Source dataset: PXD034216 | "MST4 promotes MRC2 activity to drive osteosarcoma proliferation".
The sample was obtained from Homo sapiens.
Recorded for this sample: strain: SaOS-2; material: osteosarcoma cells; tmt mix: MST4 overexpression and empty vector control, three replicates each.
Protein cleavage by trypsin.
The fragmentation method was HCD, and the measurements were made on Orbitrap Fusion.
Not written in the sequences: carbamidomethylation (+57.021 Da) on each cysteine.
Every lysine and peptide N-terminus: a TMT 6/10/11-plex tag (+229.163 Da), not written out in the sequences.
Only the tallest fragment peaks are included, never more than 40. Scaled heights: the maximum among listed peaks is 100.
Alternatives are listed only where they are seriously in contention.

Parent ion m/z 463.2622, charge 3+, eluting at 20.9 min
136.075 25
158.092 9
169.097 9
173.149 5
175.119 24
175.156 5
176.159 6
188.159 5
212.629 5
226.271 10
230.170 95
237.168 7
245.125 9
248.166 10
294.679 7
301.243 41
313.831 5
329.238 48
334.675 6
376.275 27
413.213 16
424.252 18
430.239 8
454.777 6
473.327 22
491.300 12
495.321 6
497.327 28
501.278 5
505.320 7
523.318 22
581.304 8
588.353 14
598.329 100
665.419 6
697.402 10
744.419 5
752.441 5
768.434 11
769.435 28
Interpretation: HGVYNPN[Deamidated]K
Conf.: very strong, 98%
Modified residues: deamidation on N7; Molecular formula: C57[13C]8H100N14[15N]2O17; Calculated mass: 1386.7661 Da; Error: -1.0 ppm; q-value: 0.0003; Source protein: Malate dehydrogenase, mitochondrial (MDH2, P40926); Organism: Homo sapiens; Measured neutral mass: 1386.765 Da; Order not fixed by the main ion series: H1-G2, Y4-N5
Peaks accounted for:
136.075 25 (immonium Y)
158.092 9 (?)
169.097 9 (?)
173.149 5 (?)
175.119 24 (?)
175.156 5 (?)
176.159 6 (?)
188.159 5 (?)
212.629 5 (b2^2)
226.271 10 (?)
230.170 95 (whole tag)
237.168 7 (?)
245.125 9 (?)
248.166 10 (?)
294.679 7 (y3^2)
301.243 41 (?)
313.831 5 (?)
329.238 48 (?)
334.675 6 (?)
376.275 27 (y1)
413.213 16 (?)
424.252 18 (b2)
430.239 8 (?)
454.777 6 (?)
473.327 22 (?)
491.300 12 (y2)
495.321 6 (a3)
497.327 28 (?)
501.278 5 (?)
505.320 7 (?)
523.318 22 (b3)
581.304 8 (?)
588.353 14 (y3)
598.329 100 (?)
665.419 6 (?)
697.402 10 (?)
744.419 5 (?)
752.441 5 (?)
768.434 11 (?)
769.435 28 (?)